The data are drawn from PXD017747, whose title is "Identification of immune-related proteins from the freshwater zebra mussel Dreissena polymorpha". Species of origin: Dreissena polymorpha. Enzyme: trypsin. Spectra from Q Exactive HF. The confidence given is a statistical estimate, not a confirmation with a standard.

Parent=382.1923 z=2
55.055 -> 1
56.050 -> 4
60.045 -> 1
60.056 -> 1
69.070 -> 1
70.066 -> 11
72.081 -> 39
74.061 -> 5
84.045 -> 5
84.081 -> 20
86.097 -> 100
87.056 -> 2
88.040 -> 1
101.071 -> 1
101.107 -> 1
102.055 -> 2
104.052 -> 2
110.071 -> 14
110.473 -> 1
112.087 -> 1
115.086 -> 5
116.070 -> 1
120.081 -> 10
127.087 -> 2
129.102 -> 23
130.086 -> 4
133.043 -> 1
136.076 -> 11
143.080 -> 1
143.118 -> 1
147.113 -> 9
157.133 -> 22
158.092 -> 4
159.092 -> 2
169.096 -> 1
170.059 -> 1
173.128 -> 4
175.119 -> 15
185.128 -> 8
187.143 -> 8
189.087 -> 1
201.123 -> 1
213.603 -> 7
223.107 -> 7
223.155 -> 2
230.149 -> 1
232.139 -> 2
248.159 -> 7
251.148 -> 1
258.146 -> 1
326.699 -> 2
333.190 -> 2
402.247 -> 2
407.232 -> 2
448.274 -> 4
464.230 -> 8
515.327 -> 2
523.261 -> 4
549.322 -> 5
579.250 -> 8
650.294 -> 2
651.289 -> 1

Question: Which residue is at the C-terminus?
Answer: R = arginine.

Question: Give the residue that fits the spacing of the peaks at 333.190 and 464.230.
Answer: The peaks are 131.040 apart, matching methionine (M) with residue mass 131.040.

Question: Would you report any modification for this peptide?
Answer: No, there is none to report.

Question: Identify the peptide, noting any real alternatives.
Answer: LADMTGR
Certainty: 0.99

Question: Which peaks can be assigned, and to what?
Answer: 74.061 -> imm. T, 86.097 -> imm. L/I, 88.040 -> imm. D, 104.052 -> imm. M, 112.087 -> imm. R-NH3, 157.133 -> a2, 158.092 -> y1-NH3, 175.119 -> y1, 185.128 -> b2, 232.139 -> y2, 333.190 -> y3, 464.230 -> y4, 579.250 -> y5, 650.294 -> y6

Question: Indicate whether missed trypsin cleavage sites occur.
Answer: Zero missed sites.

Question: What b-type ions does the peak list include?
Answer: b2.

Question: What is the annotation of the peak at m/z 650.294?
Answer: That peak, m/z 650.294, is y6: the last 6 residues (ADMTGR), charge 1+.